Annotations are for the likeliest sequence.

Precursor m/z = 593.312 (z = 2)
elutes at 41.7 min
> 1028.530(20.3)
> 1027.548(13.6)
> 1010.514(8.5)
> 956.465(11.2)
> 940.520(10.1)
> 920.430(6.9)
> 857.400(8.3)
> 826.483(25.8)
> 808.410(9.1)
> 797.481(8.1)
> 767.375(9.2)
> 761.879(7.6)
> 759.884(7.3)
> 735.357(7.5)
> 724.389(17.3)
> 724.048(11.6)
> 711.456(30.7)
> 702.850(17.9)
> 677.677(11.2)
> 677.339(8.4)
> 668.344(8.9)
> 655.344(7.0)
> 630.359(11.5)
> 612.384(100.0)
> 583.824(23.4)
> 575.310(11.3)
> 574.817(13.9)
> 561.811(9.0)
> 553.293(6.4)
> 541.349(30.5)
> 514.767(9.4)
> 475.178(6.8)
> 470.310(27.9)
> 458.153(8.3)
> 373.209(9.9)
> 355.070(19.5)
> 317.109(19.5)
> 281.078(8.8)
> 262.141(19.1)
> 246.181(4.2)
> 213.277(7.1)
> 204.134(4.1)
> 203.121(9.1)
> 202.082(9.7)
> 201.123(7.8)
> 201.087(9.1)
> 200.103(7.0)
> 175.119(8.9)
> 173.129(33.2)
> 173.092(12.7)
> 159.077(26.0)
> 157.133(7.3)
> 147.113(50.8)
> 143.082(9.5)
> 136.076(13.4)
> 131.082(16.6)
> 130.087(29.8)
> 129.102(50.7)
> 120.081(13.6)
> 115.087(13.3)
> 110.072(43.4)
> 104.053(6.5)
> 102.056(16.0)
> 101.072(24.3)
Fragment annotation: 175.119 -> y1 +R, 470.310 -> y4 +PVV, 541.349 -> y5 +A, 612.384 -> y6 +A, 711.456 -> y7 +V, 826.483 -> y8 +D, 940.520 -> y9 +N, 1027.548 -> y10 +S, 159.077 -> b2 +SA, 475.178 -> b5 +SND, 1010.514 -> y10-17, 458.153 -> b5-17, 131.082 -> a2, 317.109 -> int. SND
Possible sequences:
#1 SASNDVAAPVVR, 0.90
Mods: none; Chemical formula: C49H84N16O18; Calculated monoisotopic mass: 1184.6149 Da; Intensity explained: 32%; Backbone bonds with an ion: 8 of 11; Protein: Neurotrimin (Ntm, Q99PJ0); Peptide ends: one end was not made by the enzyme; Residues the ladder does not order: S1-A2, P9-V11

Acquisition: Organism of origin: Mus musculus. Label-free total protein approach proteomics comparing young (1 month) and aged (22 month) mouse brains. Hippocampus, frontal cortex and cerebellum from five animals per age group were analysed to assess age-related changes in energy metabolism and neurotransmission proteins. The sample: strain: C57BL/10J; extract: SDS lysate, MED FASP LysC and trypsin digest. Cleavage enzyme: trypsin. Note that the data were acquired on Q Exactive HF with HCD fragmentation.